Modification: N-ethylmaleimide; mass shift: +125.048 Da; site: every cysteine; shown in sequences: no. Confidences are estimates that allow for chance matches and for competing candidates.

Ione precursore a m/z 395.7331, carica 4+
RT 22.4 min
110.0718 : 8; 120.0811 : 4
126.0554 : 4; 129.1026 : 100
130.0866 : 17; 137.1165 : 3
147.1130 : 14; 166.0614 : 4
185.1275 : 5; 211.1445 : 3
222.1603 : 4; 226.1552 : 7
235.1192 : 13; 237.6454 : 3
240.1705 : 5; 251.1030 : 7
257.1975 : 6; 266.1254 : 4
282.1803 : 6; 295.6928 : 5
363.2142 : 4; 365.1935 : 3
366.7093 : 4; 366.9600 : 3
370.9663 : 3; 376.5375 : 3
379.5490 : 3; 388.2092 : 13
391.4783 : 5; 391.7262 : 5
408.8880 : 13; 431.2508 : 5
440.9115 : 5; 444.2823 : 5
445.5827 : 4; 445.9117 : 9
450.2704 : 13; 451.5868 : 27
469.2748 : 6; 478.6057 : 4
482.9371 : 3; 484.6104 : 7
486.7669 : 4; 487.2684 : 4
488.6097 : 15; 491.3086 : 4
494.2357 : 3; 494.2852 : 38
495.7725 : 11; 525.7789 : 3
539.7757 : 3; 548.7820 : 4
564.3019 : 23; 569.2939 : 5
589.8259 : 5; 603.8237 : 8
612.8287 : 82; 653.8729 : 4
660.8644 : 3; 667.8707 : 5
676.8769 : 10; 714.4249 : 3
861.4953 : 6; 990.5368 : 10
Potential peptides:
1. VKKPHEFNRPSLK, probability 99%
Modifications: none; Molecular formula: C72H118N22O18; Precursor mass error: +2.4 ppm; Intensity explained: 75%; Backbone bonds with an ion: 10 of 12; Source protein: dolichyl-diphosphooligosaccharide--protein glycotransferase (Stt3B, Q7KN63); Order not shown by the fragments: N8-R9, P10-S11
Marked peaks:
* 110.0718 = immonium H
* 120.0811 = immonium F
* 129.1026 = y1-H2O
* 130.0866 = y1-NH3
* 147.1130 = y1
* 211.1445 = b2-NH3
* 226.1552 = int KP
* 235.1192 = int PH
* 257.1975 = int KK
* 295.6928 = b5 2+
* 363.2142 = int KPH
* 370.9663 = y12 4+
* 376.5375 = y9 3+
* 379.5490 = b9 3+
* 391.4783 = prec-NH3 4+
* 391.7262 = prec-NH3 4+ isotope
* 408.8880 = y10 3+
* 431.2508 = y7 2+
* 440.9115 = b11 3+
* 444.2823 = y4
* 451.5868 = y11 3+
* 478.6057 = b12 3+
* 486.7669 = y8-H2O 2+
* 487.2684 = y8-H2O 2+ isotope
* 491.3086 = int KKPH
* 494.2852 = y12 3+
* 495.7725 = y8 2+
* 564.3019 = y9 2+
* 603.8237 = y10-H2O 2+
* 612.8287 = y10 2+
* 660.8644 = b11 2+
* 667.8707 = y11-H2O 2+
* 676.8769 = y11 2+
* 714.4249 = y6
* 861.4953 = y7
* 990.5368 = y8

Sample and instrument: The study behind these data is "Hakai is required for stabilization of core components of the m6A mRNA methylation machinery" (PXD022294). Species of origin: Drosophila melanogaster. Recorded for this sample: strain: S2R+; material: cells; silac mix: Hakai knockdown (heavy) vs lacZ control knockdown (light), forward. The protease used was trypsin. Recorded with HCD fragmentation (instrument: Q Exactive Plus).